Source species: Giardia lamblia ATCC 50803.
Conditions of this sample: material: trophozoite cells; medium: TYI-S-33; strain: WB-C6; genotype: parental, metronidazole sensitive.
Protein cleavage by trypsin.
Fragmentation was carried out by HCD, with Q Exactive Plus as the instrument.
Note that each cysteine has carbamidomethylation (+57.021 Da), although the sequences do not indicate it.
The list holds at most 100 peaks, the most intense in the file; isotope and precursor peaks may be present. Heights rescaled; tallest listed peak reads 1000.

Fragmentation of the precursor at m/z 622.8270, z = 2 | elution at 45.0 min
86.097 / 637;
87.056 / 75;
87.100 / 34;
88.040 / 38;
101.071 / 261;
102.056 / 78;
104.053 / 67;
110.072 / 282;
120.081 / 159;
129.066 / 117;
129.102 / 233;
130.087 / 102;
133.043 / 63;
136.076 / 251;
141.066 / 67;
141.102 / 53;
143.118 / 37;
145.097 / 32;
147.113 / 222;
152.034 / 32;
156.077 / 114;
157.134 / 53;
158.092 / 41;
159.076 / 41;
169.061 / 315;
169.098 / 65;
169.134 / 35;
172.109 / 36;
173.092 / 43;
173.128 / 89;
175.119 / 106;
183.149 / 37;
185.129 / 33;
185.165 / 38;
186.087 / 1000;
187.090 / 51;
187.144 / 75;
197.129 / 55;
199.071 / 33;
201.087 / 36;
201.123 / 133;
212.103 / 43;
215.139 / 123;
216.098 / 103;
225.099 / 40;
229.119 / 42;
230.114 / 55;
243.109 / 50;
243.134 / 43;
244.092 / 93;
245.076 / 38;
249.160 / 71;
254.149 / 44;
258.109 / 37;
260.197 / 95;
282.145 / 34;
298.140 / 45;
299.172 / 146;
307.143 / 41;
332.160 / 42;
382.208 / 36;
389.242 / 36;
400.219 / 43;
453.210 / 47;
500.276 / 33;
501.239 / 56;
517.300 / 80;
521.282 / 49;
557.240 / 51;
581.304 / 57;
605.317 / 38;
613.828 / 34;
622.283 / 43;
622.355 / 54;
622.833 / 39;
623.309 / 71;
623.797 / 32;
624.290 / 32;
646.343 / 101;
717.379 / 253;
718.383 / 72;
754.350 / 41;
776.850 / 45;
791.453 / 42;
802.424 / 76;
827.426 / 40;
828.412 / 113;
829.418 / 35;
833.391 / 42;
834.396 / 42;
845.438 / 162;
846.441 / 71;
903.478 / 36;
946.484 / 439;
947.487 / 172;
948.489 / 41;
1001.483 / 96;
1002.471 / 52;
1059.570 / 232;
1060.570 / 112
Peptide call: GQLTQAEQELK
Conf.: confident, 99%
Alternatives: n/a
Theoretical neutral mass: 1243.6408 Da
Precursor mass error: -1.1 ppm
Cleavages seen: 9 of 10
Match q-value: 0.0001
Source protein: Coiled-coil protein (GL50803_003409, A8BCK3)
Order not shown by the fragments: G1-Q2
Annotated peaks:
imm L/I	86.097
imm L/I iso1	87.100
imm Q	101.071
imm E	102.056
y1-H2O	129.102
y1-NH3	130.087
y1	147.113
a2	158.092
b2-NH3	169.061
internal AE-CO	173.092
b2	186.087
b2 iso1	187.090
internal LT-CO	187.144
internal LT-H2O	197.129
internal AE	201.087
internal TQ-H2O	212.103
internal LT	215.139
internal TQ	230.114
internal EL	243.134
internal EQ	258.109
y2	260.197
b3-NH3	282.145
b3	299.172
b4-H2O	382.208
y3	389.242
b4	400.219
y4-NH3	500.276
y4	517.300
y9-H2O++	521.282
b6-H2O	581.304
prec-H2O++	613.828
y5	646.343
y6	717.379
y6 iso1	718.383
y7-H2O	827.426
y7-NH3	828.412
y7-NH3 iso1	829.418
y7	845.438
y7 iso1	846.441
y8	946.484
y8 iso1	947.487
y8 iso2	948.489
y9	1059.570
y9 iso1	1060.570